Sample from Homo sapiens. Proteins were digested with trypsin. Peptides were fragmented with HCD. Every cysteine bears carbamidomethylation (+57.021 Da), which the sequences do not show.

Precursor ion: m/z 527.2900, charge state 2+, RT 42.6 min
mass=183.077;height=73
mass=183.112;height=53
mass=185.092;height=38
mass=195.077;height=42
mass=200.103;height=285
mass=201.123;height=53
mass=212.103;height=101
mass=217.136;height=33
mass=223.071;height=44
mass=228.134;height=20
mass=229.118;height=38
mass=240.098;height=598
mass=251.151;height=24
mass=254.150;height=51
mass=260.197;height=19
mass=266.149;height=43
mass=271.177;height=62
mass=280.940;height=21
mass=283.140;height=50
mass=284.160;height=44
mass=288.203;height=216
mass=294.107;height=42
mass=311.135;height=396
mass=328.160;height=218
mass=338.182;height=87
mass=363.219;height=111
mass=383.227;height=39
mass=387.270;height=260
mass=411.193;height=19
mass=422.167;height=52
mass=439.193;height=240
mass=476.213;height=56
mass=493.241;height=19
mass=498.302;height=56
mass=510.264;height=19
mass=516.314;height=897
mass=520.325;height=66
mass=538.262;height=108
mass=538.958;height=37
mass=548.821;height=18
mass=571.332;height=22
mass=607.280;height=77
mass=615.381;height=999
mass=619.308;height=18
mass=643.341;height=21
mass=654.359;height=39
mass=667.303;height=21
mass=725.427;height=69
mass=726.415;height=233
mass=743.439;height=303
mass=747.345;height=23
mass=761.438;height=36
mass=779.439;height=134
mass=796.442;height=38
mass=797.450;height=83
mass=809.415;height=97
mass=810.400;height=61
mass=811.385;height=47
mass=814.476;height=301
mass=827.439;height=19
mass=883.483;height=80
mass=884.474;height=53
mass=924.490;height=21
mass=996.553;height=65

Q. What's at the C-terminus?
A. Arginine (R)

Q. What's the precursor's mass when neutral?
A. 1052.565 Da [(m/z − 1.00728) × 2].

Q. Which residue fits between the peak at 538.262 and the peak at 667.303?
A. Measured gap 129.041 versus residue mass 129.043: a match to glutamate (E).

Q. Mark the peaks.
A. 288.203: y2+ +IR, 387.270: y3+ +V, 516.314: y4+ +E, 615.381: y5+ +V, 743.439: y6+ +Q, 814.476: y7+ +A, 240.098: b2+ +[Gln->pyro-Glu]-QQ, 311.135: b3+ +A, 439.193: b4+ +Q, 538.262: b5+ +V, 667.303: b6+ +E, 271.177: y2-NH3+, 498.302: y4-H2O+, 725.427: y6-H2O+, 726.415: y6-NH3+, 363.219: y6-H2O++, 797.450: y7-NH3+, 223.071: b2-NH3+, 294.107: b3-NH3+, 422.167: b4-NH3+, 212.103: a2+, 283.140: a3+, 510.264: a5+, 200.103: QA internal, 201.123: VE-CO internal, 228.134: QV internal, 229.118: VE internal, 328.160: QAQ internal

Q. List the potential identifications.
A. [Gln->pyro-Glu]-QQAQVEVIR
Conf.: very strong, 99%

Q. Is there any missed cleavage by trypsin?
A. No, none.

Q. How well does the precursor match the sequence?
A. The m/z calculates to 527.2880, so the error is +3.8 ppm.

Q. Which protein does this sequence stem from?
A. Intermembrane lipid transfer protein VPS13C (VPS13C, Q709C8), residues 446 to 454.

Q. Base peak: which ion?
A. You are looking at y5+ at m/z 615.381, which corresponds to the last 5 residues (VEVIR), charge 1+.